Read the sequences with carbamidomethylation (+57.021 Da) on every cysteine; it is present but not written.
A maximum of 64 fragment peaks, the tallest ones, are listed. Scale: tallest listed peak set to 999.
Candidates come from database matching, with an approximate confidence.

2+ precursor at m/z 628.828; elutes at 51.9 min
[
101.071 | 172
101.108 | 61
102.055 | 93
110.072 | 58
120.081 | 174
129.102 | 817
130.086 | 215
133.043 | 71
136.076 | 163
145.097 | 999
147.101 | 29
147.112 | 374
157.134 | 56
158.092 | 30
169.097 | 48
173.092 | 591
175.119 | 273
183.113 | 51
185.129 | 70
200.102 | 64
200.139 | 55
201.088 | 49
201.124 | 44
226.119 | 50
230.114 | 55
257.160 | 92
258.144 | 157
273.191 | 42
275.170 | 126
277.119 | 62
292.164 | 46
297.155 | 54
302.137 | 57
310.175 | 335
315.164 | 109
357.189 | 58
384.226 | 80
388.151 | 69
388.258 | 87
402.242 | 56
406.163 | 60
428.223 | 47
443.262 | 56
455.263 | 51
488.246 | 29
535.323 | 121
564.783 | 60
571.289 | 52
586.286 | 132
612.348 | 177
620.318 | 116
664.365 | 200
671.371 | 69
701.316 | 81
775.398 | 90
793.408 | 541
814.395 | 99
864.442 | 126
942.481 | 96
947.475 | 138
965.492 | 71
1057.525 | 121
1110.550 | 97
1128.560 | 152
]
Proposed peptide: KADKLDFEYK 99%
Molecular formula: C58H89N13O18
Cleavages seen: 8 of 9
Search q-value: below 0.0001
From protein: Protein Hook homolog 3 (Hook3, Q8BUK6)
Species: Mus musculus
Precursor neutral mass: 1255.641 Da
Order not fixed by the main ion series: F7-E8
Ions assigned:
[
101.071 | 172 ?
101.108 | 61 a1+
102.055 | 93 Imm-E
110.072 | 58 ?
120.081 | 174 Imm-F
129.102 | 817 y1-H2O+
130.086 | 215 y1-NH3+
133.043 | 71 ?
136.076 | 163 Imm-Y
145.097 | 999 ?
147.101 | 29 ?
147.112 | 374 y1+
157.134 | 56 ?
158.092 | 30 ?
169.097 | 48 ?
173.092 | 591 ?
175.119 | 273 ?
183.113 | 51 b2-NH3+
185.129 | 70 ?
200.102 | 64 ?
200.139 | 55 b2+
201.088 | 49 ?
201.124 | 44 ?
226.119 | 50 ?
230.114 | 55 ?
257.160 | 92 ?
258.144 | 157 ?
273.191 | 42 ?
275.170 | 126 ?
277.119 | 62 ?
292.164 | 46 y2-H2O+
297.155 | 54 b3-H2O+
302.137 | 57 ?
310.175 | 335 y2+
315.164 | 109 b3+
357.189 | 58 ?
384.226 | 80 ?
388.151 | 69 ?
388.258 | 87 ?
402.242 | 56 ?
406.163 | 60 ?
428.223 | 47 ?
443.262 | 56 b4+
455.263 | 51 ?
488.246 | 29 ?
535.323 | 121 ?
564.783 | 60 y9++
571.289 | 52 ?
586.286 | 132 y4+
612.348 | 177 ?
620.318 | 116 precursor-NH3++
664.365 | 200 ?
671.371 | 69 b6+
701.316 | 81 y5+
775.398 | 90 ?
793.408 | 541 ?
814.395 | 99 y6+
864.442 | 126 ?
942.481 | 96 y7+
947.475 | 138 b8+
965.492 | 71 ?
1057.525 | 121 y8+
1110.550 | 97 b9+
1128.560 | 152 y9+
]

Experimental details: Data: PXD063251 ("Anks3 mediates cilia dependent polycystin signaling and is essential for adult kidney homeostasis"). Biological source: Mus musculus. Sample details: strain: Pkd1 flox/flox; Pax8rtTA; TetOCre; material: primary kidney cell culture; extract: anti-Anks3 immunoprecipitate, 75 kDa gel band. The peptides come from proteins digested with trypsin. MS/MS acquired on Q Exactive Plus.